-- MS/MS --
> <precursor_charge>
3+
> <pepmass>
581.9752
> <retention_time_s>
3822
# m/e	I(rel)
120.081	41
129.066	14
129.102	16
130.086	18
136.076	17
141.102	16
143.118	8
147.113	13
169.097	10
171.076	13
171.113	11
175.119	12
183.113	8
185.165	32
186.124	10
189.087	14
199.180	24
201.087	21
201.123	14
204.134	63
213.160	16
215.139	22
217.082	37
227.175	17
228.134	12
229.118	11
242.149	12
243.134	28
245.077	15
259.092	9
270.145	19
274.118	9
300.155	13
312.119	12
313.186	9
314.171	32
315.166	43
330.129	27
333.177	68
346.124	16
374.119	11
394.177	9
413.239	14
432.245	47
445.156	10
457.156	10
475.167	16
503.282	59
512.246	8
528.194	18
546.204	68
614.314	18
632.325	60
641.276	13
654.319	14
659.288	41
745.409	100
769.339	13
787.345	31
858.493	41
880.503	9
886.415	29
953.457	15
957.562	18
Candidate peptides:
1. TDEEAIQVILEAVE(cam)K | more likely than not
Precursor neutral mass: 1742.904 Da
Identified fragments:
y1+: 147.113
y2+: 333.177
y3+: 432.245
y4+: 503.282
y5+: 632.325
y6+: 745.409
y7+: 858.493
y8+: 957.562
b2+: 217.082
b3+: 346.124
b4+: 475.167
b5+: 546.204
b6+: 659.288
b7+: 787.345
b8+: 886.415
y1-H2O+: 129.102
y1-NH3+: 130.086
y2-H2O+: 315.166
y5-H2O+: 614.314
b4-H2O+: 457.156
b5-H2O+: 528.194
b6-H2O+: 641.276
b7-H2O+: 769.339
a2+: 189.087
int AV-CO: 143.118
int AV: 171.113
int VI-CO: 185.165
int IL-CO: 199.180
int EA: 201.087
int VI: 213.160
int LE-CO: 215.139
int IL: 227.175
int QV: 228.134
int IQ: 242.149
int LE: 243.134
int DE: 245.077
int EE: 259.092
int EAV: 300.155
int EEA-H2O: 312.119
int AIQ: 313.186
int EAI: 314.171
int EEA: 330.129
int DEE: 374.119
int LEAV: 413.239
int DEEA: 445.156

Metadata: Enzymatic digestion was performed using trypsin. The peptide ions were fragmented by HCD; the mass spectrometer was Q Exactive.